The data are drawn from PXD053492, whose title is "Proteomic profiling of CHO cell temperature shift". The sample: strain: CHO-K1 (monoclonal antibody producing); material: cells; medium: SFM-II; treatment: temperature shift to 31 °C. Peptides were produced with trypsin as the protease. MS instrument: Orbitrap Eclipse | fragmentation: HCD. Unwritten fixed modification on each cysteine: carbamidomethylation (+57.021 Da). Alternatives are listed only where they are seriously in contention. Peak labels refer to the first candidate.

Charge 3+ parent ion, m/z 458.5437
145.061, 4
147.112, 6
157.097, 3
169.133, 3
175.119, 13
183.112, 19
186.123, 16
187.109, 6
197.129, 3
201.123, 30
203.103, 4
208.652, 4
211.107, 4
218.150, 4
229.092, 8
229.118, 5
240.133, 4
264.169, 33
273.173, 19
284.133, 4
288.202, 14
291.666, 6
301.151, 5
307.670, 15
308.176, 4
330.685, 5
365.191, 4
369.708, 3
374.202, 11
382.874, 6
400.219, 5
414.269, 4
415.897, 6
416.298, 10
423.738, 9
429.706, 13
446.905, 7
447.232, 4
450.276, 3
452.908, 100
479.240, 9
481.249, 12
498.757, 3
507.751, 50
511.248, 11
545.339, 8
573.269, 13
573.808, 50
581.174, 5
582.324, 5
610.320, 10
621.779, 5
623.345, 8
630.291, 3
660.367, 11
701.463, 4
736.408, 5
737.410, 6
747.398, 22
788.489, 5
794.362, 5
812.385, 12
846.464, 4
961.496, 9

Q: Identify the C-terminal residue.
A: It is arginine (R).

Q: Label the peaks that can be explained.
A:
  175.119 y1 +R
  307.670 y5++
  429.706 y7++ +ED
  479.240 y8++ +V
  507.751 y9++ +G
  573.269 y10++ +M
  630.291 y11++ +N
  229.092 b3 +GGN
  621.779 y11-NH3++

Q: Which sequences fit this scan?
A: GGNMGVEDGERPR
Chance of being right: 0.99
Likely interfering peptide: EVGKDVSDEKLR/3 at m/z 458.91, with b2 229.118, y2 288.202, y3 416.298, y4 545.339, y5 660.367, y6 747.398, y7 846.464, y8 961.496